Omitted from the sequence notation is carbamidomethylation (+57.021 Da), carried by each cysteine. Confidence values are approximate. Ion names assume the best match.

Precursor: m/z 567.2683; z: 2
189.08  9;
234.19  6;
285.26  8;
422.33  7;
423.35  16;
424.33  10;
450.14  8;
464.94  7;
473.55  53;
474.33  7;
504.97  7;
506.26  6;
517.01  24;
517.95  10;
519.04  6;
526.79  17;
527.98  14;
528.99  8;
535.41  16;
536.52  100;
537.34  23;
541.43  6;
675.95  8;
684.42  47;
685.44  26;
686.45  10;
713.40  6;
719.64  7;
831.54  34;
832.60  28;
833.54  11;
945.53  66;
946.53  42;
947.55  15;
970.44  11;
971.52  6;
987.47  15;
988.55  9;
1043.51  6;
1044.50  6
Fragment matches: [(189.08, "b2"), (285.26, "b3-H2O"), (422.33, "a4"), (423.35, "y3"), (450.14, "b4"), (473.55, "y7²⁺"), (517.01, "y8²⁺"), (684.42, "y5"), (685.44, "y5 iso1"), (831.54, "y6"), (945.53, "y7"), (946.53, "y7 iso1"), (970.44, "b8-NH3"), (971.52, "b8-NH3 iso1"), (987.47, "b8"), (988.55, "b8 iso1")]
Likeliest peptide: TSNFNM[+15.9949]YLK
How sure: high
Runners-up: -
Modified residues: oxidation on M6 | Mass error: -0.2 ppm | Explained intensity: 53% | Bonds covered: 6 of 8

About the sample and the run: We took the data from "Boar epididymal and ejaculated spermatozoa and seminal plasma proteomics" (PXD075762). The sample derives from Sus scrofa domesticus. The study characterises the proteomes of boar epididymal spermatozoa, ejaculated spermatozoa and seminal plasma to identify seminal plasma proteins bound to ejaculated sperm. Pooled samples from several boars were separated by SDS-PAGE into 20 gel bands each, and each band was analysed by nanoLC-MS/MS, in technical triplicate for the sperm samples. Recorded for this sample: strain: Pietrain; material: ejaculated spermatozoa; health: mature fertile; fraction: gel band 3; extract: SDS extraction, SDS-PAGE in-gel tryptic digest. Enzymatic digestion was performed using trypsin. The instrument in this experiment was LTQ Orbitrap Velos; ions were fragmented by CID. Fragment m/z values are accurate only to about 0.5.